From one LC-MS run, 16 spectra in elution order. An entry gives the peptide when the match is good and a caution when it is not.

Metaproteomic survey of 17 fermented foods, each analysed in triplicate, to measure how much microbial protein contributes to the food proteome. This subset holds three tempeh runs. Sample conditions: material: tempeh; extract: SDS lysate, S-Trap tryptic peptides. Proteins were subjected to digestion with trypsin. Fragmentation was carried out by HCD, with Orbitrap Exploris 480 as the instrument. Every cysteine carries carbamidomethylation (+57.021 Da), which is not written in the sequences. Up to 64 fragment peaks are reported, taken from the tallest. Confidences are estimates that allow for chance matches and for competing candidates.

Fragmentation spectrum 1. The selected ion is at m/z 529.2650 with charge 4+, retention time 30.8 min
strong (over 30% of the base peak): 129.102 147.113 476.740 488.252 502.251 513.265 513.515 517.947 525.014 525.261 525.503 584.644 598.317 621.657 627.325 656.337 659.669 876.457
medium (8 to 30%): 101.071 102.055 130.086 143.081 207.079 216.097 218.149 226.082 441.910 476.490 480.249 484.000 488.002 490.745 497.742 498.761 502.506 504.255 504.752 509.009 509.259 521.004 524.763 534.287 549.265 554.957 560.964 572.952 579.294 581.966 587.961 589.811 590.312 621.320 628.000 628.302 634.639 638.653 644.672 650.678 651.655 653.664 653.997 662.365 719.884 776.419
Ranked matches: {"M(+15.99)SQAELDKQAARQHNTAAK": "99%"}
Precursor mass error: -1.2 ppm
Interpreted peaks: imm(Q) = 101.07, imm(E) = 102.06, y1-H2O = 129.10, y1-NH3 = 130.09, y1 = 147.11, a2 = 207.08, y2 = 218.15, y12+++ = 441.91, y13+++ = 480.25, y9++ = 498.76, precursor-CH4SO++++ = 513.27, precursor-CH4SO++++ iso1 = 513.52, y14+++ = 517.95, precursor-H2O++++ = 524.76, precursor-NH3++++ = 525.01, precursor-NH3++++ iso1 = 525.26, y10++ = 534.29, y15+++ = 560.96, y16+++ = 584.64, y11-NH3++ = 589.81, y11-NH3++ iso1 = 590.31, y11++ = 598.32, y17+++ = 627.33, y18+++ = 656.34, y12++ = 662.37, y13++ = 719.88, y14++ = 776.42, y16++ = 876.46

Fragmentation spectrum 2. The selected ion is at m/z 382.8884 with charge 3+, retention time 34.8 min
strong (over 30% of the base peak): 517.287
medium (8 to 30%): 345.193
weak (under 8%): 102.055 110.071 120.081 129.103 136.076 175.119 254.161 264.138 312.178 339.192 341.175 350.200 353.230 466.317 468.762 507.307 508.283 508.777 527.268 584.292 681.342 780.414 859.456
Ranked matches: {"IPRVPGGGTHR": "99%"}
Precursor mass error: +1.4 ppm
Interpreted peaks: imm(H) = 110.07, y1 = 175.12, internal-PR = 254.16, y5++ = 264.14, y2 = 312.18, y7++ = 341.18, y10+++ = 345.19, internal-PRV = 353.23, b4 = 466.32, y9++ = 468.76, internal-PRVPG = 507.31, y10-H2O++ = 508.28, y10-NH3++ = 508.78, y10++ = 517.29, y5 = 527.27, y6 = 584.29, y7 = 681.34, y8 = 780.41

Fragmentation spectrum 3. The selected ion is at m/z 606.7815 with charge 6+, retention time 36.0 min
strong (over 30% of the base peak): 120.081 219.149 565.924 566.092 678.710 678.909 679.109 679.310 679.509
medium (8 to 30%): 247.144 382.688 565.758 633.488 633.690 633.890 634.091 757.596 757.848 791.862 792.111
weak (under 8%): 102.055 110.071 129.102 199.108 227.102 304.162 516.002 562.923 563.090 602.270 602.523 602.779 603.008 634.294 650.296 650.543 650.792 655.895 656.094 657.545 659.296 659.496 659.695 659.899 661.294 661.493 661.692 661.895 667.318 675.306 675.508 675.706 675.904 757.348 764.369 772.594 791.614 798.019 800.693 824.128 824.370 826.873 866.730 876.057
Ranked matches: {"FVPEHGEQQHEEEEREREHPQPHPPHEER": "60%"}
Interpreted peaks: imm(E) = 102.06, imm(H) = 110.07, imm(F) = 120.08, a2 = 219.15, b2 = 247.14, y2 = 304.16, y6++ = 382.69, y27^6 = 565.76, y27^6 iso1 = 565.92, y27^6 iso2 = 566.09, y5-NH3 = 650.30, b11-H2O++ = 650.79, b6 = 667.32, y6 = 764.37

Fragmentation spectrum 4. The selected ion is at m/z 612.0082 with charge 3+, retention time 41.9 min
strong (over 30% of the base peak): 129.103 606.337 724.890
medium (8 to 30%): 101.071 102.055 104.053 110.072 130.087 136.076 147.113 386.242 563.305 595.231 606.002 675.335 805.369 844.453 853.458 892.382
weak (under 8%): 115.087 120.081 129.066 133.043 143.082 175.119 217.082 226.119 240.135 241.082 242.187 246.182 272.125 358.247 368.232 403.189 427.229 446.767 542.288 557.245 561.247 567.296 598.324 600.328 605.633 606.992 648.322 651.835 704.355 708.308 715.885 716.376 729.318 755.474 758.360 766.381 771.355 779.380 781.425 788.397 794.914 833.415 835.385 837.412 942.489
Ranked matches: {"KGSIPGVTSDHMKLHVK": "99%"}
Precursor mass error: +5.3 ppm
Interpreted peaks: imm(M) = 104.05, imm(H) = 110.07, y1-H2O = 129.10, y1-NH3 = 130.09, y1 = 147.11, y2 = 246.18, a4 = 358.25, b4-H2O = 368.23, b4 = 386.24, y7++ = 446.77, y10++ = 598.32, precursor-H2O+++ = 606.00, precursor-NH3+++ = 606.34, y13-H2O++ = 715.89, y13-NH3++ = 716.38, y13++ = 724.89, y6 = 755.47, y14++ = 781.43, b15++ = 794.91, b16++ = 844.45, y16++ = 853.46, b10 = 942.49

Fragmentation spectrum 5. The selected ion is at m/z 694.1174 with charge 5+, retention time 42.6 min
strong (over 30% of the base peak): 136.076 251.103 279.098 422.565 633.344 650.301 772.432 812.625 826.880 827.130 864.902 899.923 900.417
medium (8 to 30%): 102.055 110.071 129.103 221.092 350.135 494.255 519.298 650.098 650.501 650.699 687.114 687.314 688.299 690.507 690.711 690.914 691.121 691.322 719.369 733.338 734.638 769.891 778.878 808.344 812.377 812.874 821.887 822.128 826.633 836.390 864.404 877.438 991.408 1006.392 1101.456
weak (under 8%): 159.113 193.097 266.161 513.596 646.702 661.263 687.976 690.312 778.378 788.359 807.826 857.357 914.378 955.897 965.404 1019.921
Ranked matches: {"YGPGYHDTDYGHGHGVGGTTGDPMHKPATAGTRV": "90%"}
Precursor mass error: -1.1 ppm
Interpreted peaks: imm(H) = 110.07, imm(Y) = 136.08, a2 = 193.10, b2 = 221.09, y12+++ = 422.57, internal-PMHK = 494.26, y15+++ = 513.60, y10++ = 519.30, y12++ = 633.34, y32^5 = 650.10, y32^5 iso1 = 650.30, y32^5 iso2 = 650.50, y32^5 iso3 = 650.70, precursor-NH3^5 = 690.71, precursor-NH3^5 iso1 = 690.91, precursor-NH3^5 iso2 = 691.12, precursor-NH3^5 iso3 = 691.32, y14++ = 719.37, b22+++ = 734.64, y15++ = 769.89, y8 = 772.43, b15++ = 807.83, b16++ = 857.36, y18++ = 877.44, b18++ = 914.38, b19-H2O++ = 955.90, b9 = 1006.39, b22++ = 1101.46

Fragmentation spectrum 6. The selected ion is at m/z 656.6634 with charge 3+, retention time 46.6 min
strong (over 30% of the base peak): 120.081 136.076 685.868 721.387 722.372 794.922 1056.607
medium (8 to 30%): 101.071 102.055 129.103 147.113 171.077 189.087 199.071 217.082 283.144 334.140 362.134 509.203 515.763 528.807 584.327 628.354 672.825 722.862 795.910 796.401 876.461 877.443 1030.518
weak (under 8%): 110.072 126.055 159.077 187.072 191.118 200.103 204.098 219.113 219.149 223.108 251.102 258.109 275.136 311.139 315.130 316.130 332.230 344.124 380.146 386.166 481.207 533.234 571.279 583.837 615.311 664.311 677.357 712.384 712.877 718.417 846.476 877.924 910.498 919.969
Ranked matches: {"ESYFADAQPLQKEEGKK": "99%"}
Precursor mass error: +2.4 ppm
Interpreted peaks: imm(Q) = 101.07, a1 = 102.06, imm(F) = 120.08, y1-H2O = 129.10, imm(Y) = 136.08, y1 = 147.11, internal-AD-CO = 159.08, internal-AD = 187.07, a2 = 189.09, internal-FA-CO = 191.12, b2-H2O = 199.07, internal-AQ = 200.10, b2 = 217.08, internal-FA = 219.11, internal-SY-CO = 223.11, internal-SY = 251.10, internal-ADA = 258.11, internal-YF-CO = 283.14, internal-YF = 311.14, internal-DAQ = 315.13, y3 = 332.23, internal-FAD = 334.14, b3-H2O = 362.13, b3 = 380.15, internal-ADAQ = 386.17, b4-H2O = 509.20, y9++ = 528.81, y10-H2O++ = 583.84, y10-NH3++ = 584.33, y11++ = 628.35, y12-NH3++ = 677.36, y12++ = 685.87, y13-H2O++ = 712.38, y13-NH3++ = 712.88, y6 = 718.42, y13++ = 721.39, y14++ = 794.92, y7 = 846.48, y15++ = 876.46, y16++ = 919.97, y9 = 1056.61

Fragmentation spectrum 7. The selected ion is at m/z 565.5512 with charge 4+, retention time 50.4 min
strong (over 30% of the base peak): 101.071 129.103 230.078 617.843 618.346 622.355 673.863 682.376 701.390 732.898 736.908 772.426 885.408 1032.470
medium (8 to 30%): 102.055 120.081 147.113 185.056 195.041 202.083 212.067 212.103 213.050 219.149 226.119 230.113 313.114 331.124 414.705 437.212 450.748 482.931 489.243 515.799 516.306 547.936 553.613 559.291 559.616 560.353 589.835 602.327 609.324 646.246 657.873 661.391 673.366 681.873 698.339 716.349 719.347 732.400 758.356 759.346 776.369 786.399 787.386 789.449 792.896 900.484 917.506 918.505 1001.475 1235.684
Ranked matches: {"EKTEEVAASAGEALKNVGEKAK": "90%"}
Precursor mass error: +0.1 ppm
Interpreted peaks: a1 = 102.06, y1-H2O = 129.10, y1 = 147.11, y12++ = 622.36, y13++ = 657.87, b6-H2O = 698.34, y14++ = 701.39, b6 = 716.35, y15++ = 736.91, y16++ = 772.43, b7 = 787.39
Probable second peptide in the scan: DNTQGFLQQTGEKVK [z=3] - b2 = 230.08, b3 = 331.12, y6 = 661.39, y7 = 789.45, y8 = 917.51, b9 = 1032.47

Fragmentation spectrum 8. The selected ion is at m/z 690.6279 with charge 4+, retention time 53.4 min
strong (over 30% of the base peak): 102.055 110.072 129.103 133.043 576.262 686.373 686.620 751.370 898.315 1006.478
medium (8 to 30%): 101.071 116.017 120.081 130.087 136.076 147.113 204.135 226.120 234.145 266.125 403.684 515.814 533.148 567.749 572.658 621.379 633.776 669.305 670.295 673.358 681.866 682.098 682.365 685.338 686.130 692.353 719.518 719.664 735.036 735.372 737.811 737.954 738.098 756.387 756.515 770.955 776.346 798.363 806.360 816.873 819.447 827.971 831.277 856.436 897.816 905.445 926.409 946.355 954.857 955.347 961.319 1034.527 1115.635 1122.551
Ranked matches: {"QLLRPGTGPKPIPGQNVTVHCTGFGK": "90%"}
Precursor mass error: +4.5 ppm
Interpreted peaks: a1 = 101.07, imm(H) = 110.07, imm(F) = 120.08, y1-H2O = 129.10, y1-NH3 = 130.09, imm(C(cam)) = 133.04, y1 = 147.11, y2 = 204.14, y7++ = 403.68, b10-H2O++ = 515.81, b12-NH3++ = 621.38, y6 = 669.31, precursor-H2O++++ = 686.13, precursor-NH3++++ = 686.37, precursor-NH3++++ iso1 = 686.62, y14++ = 751.37, b15++ = 770.96, y7 = 806.36, b16++ = 827.97, y16++ = 856.44, y8 = 905.45, y9 = 1006.48

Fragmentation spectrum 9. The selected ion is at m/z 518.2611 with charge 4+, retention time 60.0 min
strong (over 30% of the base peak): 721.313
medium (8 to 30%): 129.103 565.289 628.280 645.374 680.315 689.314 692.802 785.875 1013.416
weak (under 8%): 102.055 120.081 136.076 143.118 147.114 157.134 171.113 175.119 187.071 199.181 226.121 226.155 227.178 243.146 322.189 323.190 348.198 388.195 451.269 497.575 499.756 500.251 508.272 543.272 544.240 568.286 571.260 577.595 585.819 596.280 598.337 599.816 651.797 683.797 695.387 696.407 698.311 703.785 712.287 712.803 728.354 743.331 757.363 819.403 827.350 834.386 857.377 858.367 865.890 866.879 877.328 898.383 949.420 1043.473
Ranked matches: {"LIICGGSAYPRDWDYKR": "90%"}
Precursor mass error: +0.0 ppm
Interpreted peaks: imm(Y) = 136.08, y1 = 175.12, a2 = 199.18, b2 = 227.18, y8++ = 568.29, y14+++ = 577.60, y12++ = 757.36, y13++ = 785.88, y14-NH3++ = 857.38, y14++ = 865.89
Probable second peptide in the scan: IGENKDAM(+15.99)DGWFR [z=3] - b2 = 171.11, y2 = 322.19, y4 = 565.29, y5 = 680.32, b7 = 728.35, y6 = 827.35, y7 = 898.38, y8 = 1013.42

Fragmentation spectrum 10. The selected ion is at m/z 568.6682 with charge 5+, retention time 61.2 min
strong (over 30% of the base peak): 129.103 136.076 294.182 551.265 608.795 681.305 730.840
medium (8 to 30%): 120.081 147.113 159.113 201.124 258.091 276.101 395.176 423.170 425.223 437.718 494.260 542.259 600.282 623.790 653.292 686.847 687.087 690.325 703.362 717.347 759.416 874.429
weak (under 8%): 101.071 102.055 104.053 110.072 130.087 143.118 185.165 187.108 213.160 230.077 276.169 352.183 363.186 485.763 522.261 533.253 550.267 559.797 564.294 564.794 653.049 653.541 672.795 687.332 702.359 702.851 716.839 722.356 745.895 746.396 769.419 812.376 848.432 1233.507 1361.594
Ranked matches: {"KEYDRIYDYDVYNDLGNPDKSEK": "90%"}
Precursor mass error: +2.2 ppm
Interpreted peaks: imm(E) = 102.06, y1-H2O = 129.10, y1-NH3 = 130.09, imm(Y) = 136.08, y1 = 147.11, internal-ND = 230.08, y6++ = 352.18, y3 = 363.19, y8++ = 437.72, y9++ = 494.26, b8-H2O++ = 533.25, b8++ = 542.26, y11-NH3++ = 600.28, y11++ = 608.80, b9++ = 623.79, b10-NH3++ = 672.80, b10++ = 681.31, y12++ = 690.33, y6 = 703.36, b11++ = 730.84, b12++ = 812.38, y8 = 874.43, b10 = 1361.59

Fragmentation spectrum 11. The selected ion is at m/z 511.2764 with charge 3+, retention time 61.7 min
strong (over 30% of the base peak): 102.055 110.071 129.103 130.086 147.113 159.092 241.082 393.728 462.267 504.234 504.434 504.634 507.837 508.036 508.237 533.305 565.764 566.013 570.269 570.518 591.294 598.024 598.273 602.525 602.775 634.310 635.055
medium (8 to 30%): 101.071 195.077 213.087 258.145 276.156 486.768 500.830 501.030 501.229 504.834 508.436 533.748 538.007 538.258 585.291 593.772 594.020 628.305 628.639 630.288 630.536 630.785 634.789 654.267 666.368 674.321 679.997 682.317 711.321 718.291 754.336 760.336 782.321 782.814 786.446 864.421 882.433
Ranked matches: {"EALDRDLSVASLSR": "90%"}
Precursor mass error: +4.7 ppm
Interpreted peaks: a1 = 102.06, y4 = 462.27, y5 = 533.31, b5 = 585.29, y12++ = 666.37, b6-H2O = 682.32, b8-H2O = 882.43

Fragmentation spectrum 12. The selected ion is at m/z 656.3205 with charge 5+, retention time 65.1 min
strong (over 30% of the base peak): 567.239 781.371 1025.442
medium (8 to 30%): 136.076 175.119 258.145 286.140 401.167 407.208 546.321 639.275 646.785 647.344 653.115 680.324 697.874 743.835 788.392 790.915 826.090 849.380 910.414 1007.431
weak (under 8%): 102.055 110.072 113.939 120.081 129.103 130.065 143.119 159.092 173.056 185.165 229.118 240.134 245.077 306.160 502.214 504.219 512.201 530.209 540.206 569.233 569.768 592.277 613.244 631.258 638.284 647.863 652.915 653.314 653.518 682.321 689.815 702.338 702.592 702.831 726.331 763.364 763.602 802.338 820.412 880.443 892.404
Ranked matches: {"HASDEVYLGERDNPNWTSDTRALEAFKR": "90%"}
Precursor mass error: +3.4 ppm
Interpreted peaks: imm(E) = 102.06, imm(H) = 110.07, imm(F) = 120.08, imm(Y) = 136.08, imm(W) = 159.09, y1 = 175.12, b5 = 540.21, y9++ = 546.32, b6 = 639.28, precursor-NH3^5 = 652.92, precursor-NH3^5 iso1 = 653.12, precursor-NH3^5 iso2 = 653.31, precursor-NH3^5 iso3 = 653.52, y12++ = 697.87, b13++ = 743.84, y20+++ = 788.39, y13++ = 790.92, b7 = 802.34, y21+++ = 826.09, b15++ = 849.38, y22+++ = 880.44

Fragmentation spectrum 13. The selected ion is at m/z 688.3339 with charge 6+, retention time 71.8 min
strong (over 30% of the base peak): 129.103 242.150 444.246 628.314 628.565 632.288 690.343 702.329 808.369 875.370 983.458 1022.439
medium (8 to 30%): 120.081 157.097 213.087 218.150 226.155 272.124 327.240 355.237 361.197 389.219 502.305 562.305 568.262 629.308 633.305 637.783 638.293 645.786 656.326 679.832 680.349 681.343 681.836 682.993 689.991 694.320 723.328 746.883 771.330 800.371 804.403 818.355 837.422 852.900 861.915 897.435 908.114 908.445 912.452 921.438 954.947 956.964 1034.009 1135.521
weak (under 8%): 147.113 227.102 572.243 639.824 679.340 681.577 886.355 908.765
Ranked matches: {"KPEDWDDKEFIPDPEDKKPEGYDDIPKELPDPEAK": "90%"}
Precursor mass error: +4.1 ppm
Interpreted peaks: imm(F) = 120.08, y1-H2O = 129.10, y1 = 147.11, y2 = 218.15, b2 = 226.16, b4-NH3++ = 227.10, y4 = 444.25, y10++ = 562.31, b5-H2O = 638.29, b10++ = 645.79, y6 = 656.33, b11++ = 702.33, b6 = 771.33, b13++ = 808.37, y22+++ = 837.42, b7 = 886.36, y24+++ = 908.11, y16++ = 908.45, y17++ = 956.96

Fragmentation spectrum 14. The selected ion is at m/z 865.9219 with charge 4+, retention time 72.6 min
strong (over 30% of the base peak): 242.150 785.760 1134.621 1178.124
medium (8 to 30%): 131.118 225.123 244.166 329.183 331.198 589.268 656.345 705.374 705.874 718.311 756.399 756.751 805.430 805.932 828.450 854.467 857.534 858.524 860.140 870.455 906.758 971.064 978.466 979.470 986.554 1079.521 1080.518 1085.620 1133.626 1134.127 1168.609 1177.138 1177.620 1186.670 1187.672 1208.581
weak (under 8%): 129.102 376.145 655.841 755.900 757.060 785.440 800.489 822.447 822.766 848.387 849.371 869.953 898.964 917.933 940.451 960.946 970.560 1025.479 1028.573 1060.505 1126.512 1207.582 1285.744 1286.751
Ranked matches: {"ATGSNVITPGGLAAMAQSAAAYNADCKHDQDKVK": "60%"}
Interpreted peaks: y1-H2O = 129.10, y17++ = 960.95, y19++ = 1060.51
Probable second peptide in the scan: LQSPDDERKQIVTVEGGLSVISPK [z=3] - b2 = 242.15, y2 = 244.17, b3 = 329.18, y3 = 331.20, y8 = 800.49, y10 = 986.55, y11 = 1085.62, y12 = 1186.67, y13 = 1285.74

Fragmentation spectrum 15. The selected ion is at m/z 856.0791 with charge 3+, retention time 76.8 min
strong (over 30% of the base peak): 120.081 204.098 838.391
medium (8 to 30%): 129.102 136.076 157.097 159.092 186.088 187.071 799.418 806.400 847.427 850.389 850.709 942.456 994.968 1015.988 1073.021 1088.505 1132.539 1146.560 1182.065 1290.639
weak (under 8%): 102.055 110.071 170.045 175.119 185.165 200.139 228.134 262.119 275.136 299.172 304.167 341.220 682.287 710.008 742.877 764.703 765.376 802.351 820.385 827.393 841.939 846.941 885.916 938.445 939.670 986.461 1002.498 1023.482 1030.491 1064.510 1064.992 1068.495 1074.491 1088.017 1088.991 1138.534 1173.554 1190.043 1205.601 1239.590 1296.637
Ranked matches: {"VGFSTSSLHSHGVKCADLFNFANA": "90%"}
Precursor mass error: +3.3 ppm
Interpreted peaks: imm(H) = 110.07, imm(F) = 120.08, a2 = 129.10, b2 = 157.10, y2-H2O = 186.09, y2-NH3 = 187.07, y2 = 204.10, internal-FN = 262.12, y3 = 275.14, b3 = 304.17, b17++ = 885.92, b18++ = 942.46, b19++ = 1015.99, b20-NH3++ = 1064.51, b20++ = 1073.02, y20++ = 1088.51, b21++ = 1146.56, b22-NH3++ = 1173.55, b22++ = 1182.07, b13 = 1296.64

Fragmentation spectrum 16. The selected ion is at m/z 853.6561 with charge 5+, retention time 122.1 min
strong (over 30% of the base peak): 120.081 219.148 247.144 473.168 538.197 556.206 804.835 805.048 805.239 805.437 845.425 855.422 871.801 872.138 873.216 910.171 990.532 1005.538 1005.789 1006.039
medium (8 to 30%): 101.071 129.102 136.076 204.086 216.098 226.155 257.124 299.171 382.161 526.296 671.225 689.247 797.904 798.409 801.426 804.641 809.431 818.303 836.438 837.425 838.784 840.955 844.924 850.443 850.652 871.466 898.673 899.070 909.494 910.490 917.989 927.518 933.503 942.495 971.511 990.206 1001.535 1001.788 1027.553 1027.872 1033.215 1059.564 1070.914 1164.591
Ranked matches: {"FVPKQPNMILQGDAIVTSSGKLQLNKVDENGTPKPSSLGR": "60%"}
Interpreted peaks: imm(Q) = 101.07, imm(F) = 120.08, a2 = 219.15, b2 = 247.14, y25+++ = 871.47, y25+++ iso1 = 871.80, y25+++ iso2 = 872.14, b17-H2O++ = 917.99, b8 = 942.50, y29+++ = 990.21, y29+++ iso1 = 990.53, b19-NH3++ = 1005.54